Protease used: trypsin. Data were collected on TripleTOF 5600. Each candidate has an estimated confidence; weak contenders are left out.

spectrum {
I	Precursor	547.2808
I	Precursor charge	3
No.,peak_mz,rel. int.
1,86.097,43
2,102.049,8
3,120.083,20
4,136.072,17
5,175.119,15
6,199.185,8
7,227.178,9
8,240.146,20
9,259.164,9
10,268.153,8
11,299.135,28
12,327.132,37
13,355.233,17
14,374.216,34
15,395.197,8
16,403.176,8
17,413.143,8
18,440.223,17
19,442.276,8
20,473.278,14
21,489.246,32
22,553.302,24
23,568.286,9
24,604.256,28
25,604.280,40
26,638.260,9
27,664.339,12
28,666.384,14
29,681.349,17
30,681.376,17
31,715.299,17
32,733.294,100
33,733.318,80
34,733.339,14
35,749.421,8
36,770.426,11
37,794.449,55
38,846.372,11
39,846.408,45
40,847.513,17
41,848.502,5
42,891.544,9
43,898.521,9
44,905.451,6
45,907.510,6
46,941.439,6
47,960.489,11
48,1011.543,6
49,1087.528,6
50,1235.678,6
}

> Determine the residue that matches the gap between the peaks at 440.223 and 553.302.
Gap of 113.079 observed, consistent with residue mass 113.084 for leucine or isoleucine (L/I).

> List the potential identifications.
{"YYLIQLLEDDAQR": "99%"}

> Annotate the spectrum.
  86.097 immonium L/I
  175.119 y1
  227.178 int LI
  299.135 a2
  327.132 b2
  355.233 int LIQ
  374.216 y3
  440.223 b3
  489.246 y4
  553.302 b4
  604.280 y5
  664.339 b5-NH3
  681.349 b5
  715.299 y6-H2O
  733.318 y6
  794.449 b6
  846.408 y7
  1087.528 y9

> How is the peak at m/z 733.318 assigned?
The signal at m/z 733.318 is annotated y6: the last 6 residues (EDDAQR), charge 1+.

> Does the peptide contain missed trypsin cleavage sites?
Zero missed sites.

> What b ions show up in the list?
b2, b3, b4, b5 and b6.